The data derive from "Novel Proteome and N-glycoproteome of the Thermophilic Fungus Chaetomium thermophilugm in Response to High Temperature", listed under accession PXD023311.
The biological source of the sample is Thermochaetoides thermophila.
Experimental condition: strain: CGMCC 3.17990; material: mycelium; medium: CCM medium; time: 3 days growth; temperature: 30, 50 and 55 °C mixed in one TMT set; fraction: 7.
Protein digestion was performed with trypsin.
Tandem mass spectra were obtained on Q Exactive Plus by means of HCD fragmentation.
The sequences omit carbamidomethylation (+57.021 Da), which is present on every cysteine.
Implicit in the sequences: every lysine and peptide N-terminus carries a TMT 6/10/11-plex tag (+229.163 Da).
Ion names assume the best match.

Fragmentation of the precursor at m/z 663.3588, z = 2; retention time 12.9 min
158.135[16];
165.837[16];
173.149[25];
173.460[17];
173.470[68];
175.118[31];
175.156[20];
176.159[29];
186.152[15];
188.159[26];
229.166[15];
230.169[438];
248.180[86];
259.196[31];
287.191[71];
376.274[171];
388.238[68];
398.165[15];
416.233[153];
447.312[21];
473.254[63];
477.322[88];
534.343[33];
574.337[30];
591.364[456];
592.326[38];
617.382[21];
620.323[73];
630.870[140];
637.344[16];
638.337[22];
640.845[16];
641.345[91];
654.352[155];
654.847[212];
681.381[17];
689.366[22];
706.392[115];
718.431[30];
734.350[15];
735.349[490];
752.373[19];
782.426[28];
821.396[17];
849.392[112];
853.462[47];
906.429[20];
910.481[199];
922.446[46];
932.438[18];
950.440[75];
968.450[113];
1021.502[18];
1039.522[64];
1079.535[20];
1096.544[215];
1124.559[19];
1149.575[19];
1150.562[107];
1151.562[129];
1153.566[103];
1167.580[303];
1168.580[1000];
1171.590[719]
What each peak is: [(230.169, "intact tag"), (259.196, "a(1)"), (287.191, "b(1)"), (376.274, "y(1)"), (388.238, "a(2)"), (416.233, "b(2)"), (473.254, "b(3)"), (477.322, "y(2)"), (574.337, "y(3)-NH3"), (591.364, "y(3)"), (592.326, "a(4)"), (620.323, "b(4)"), (654.352, "precursor-H2O^2"), (654.847, "precursor-NH3^2"), (689.366, "y(4)-NH3"), (706.392, "y(4)"), (735.349, "b(5)"), (821.396, "a(6)"), (849.392, "b(6)"), (853.462, "y(5)"), (910.481, "y(6)"), (922.446, "a(7)"), (950.440, "b(7)"), (1039.522, "y(7)")]
Peptide: GEGFDNTK [99%]
Mods: only the fixed ones
Formula: C52[13C]8H94N12[15N]2O19
Precursor error: +0.1 ppm
Intensity explained: 47%
Bonds covered: 7 of 7
Protein match: Zn(2)-C6 fungal-type domain-containing protein (CTHT_0050850, G0SD53)
Protein's organism: Chaetomium thermophilum